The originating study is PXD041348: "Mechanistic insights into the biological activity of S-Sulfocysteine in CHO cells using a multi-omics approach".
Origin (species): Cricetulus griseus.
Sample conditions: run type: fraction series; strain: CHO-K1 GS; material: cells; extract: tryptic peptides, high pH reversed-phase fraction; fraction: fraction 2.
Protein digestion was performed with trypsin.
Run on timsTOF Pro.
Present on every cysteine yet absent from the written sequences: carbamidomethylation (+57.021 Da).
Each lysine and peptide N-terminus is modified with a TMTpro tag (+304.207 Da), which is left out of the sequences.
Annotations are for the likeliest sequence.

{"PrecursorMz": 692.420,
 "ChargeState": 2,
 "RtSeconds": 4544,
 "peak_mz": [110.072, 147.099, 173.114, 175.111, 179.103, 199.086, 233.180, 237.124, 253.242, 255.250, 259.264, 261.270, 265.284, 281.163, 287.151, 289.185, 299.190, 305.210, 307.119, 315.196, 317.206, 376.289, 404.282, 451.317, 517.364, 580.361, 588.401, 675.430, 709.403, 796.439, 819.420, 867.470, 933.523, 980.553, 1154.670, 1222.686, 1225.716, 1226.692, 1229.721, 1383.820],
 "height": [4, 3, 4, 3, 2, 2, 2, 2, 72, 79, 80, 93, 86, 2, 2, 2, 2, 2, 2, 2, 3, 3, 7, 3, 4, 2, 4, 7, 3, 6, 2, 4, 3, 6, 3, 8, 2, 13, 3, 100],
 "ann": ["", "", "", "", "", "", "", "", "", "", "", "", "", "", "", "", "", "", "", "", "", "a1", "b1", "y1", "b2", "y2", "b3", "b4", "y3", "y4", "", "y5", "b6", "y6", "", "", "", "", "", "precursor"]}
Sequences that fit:
1. VLASEEK: high, 90%
Chemical formula: C49[13C]14H108N10[15N]4O19; Matched intensity: 24%; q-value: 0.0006; Species: Cricetulus griseus; Residues whose order the peaks leave open: none